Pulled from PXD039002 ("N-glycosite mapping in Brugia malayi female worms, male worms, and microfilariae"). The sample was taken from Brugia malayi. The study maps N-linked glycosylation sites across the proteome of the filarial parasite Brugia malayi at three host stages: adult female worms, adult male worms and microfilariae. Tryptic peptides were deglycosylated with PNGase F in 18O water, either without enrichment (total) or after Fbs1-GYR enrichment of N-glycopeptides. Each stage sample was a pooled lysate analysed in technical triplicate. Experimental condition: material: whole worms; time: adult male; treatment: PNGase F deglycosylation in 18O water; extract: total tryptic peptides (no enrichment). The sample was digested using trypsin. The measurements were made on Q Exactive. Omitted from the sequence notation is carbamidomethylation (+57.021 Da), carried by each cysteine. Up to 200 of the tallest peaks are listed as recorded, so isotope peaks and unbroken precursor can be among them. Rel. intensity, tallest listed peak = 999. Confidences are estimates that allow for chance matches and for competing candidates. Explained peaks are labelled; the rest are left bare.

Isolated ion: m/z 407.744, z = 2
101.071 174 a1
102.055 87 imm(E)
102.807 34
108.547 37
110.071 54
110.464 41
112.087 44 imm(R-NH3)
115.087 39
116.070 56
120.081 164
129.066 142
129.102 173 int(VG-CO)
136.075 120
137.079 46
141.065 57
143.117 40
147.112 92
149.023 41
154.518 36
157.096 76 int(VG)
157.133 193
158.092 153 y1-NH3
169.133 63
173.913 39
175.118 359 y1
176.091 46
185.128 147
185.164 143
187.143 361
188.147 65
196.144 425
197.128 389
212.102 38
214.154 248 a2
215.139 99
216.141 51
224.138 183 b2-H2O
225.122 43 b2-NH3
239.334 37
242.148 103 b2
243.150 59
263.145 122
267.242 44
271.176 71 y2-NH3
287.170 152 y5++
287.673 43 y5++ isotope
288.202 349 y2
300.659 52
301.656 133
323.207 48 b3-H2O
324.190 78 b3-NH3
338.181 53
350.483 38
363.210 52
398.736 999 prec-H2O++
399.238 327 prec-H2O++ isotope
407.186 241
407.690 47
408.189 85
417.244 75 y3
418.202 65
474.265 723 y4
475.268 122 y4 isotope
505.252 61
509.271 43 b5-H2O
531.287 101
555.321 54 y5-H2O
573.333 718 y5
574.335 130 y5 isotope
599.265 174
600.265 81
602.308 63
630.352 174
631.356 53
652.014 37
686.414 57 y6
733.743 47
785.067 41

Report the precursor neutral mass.
From (m/z − 1.00728) × 2 we get 813.473 Da.

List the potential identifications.
QIVGELR
P(correct): 99%

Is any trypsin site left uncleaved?
Zero.